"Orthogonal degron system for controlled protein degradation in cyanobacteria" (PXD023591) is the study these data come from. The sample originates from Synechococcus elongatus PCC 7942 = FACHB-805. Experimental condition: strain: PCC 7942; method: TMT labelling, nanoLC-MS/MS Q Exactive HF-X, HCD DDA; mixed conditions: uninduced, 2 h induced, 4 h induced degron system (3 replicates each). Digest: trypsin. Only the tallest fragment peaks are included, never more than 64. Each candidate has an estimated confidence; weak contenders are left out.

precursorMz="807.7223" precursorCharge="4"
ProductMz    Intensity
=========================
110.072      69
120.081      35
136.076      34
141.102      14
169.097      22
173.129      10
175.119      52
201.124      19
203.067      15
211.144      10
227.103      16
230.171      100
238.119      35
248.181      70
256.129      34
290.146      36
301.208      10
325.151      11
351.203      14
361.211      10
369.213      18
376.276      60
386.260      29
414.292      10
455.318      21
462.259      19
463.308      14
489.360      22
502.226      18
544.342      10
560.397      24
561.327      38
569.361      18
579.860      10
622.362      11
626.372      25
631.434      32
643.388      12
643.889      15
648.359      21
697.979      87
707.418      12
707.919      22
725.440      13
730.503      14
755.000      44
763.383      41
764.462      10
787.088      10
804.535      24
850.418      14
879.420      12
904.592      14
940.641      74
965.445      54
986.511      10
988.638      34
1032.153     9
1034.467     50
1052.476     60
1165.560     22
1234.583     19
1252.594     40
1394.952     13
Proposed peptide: (+229.16)-MTVSDSDSLSPASLVNPK(+229.16)PLVAAIK(+229.16), probability 99%
Mods: a TMT 6/10/11-plex tag on the N-terminus, a TMT 6/10/11-plex tag on K18 and a TMT 6/10/11-plex tag on K25
Chemical formula: C135[13C]12H250N31[15N]3O43S
Calculated mass: 3226.8455 Da
Precursor mass error: +4.5 ppm
Observed mass: 3226.860 Da
Fragment matches: 141.102 is internal PA-CO, 169.097 is internal PA, 173.129 is internal TV-CO, 201.124 is internal TV, 203.067 is internal SD, 211.144 is internal PL, 230.171 is intact tag, 238.119 is internal SPA-H2O, 256.129 is internal SPA, 361.211 is b1, 369.213 is internal LSPA, 376.276 is y1, 455.318 is internal PK(+229.16), 462.259 is b2, 489.360 is y2, 560.397 is y3, 561.327 is b3, 569.361 is internal NPK(+229.16), 631.434 is y4, 648.359 is b4, 697.979 is y9^2, 730.503 is y5, 755.000 is y10^2, 763.383 is b5, 804.535 is y11^2, 850.418 is b6, 904.592 is y13^2, 940.641 is y7, 965.445 is b7, 988.638 is y15^2, 1032.153 is y16^2, 1034.467 is b8-H2O, 1052.476 is b8, 1165.560 is b9, 1234.583 is b10-H2O, 1252.594 is b10, 1394.952 is y9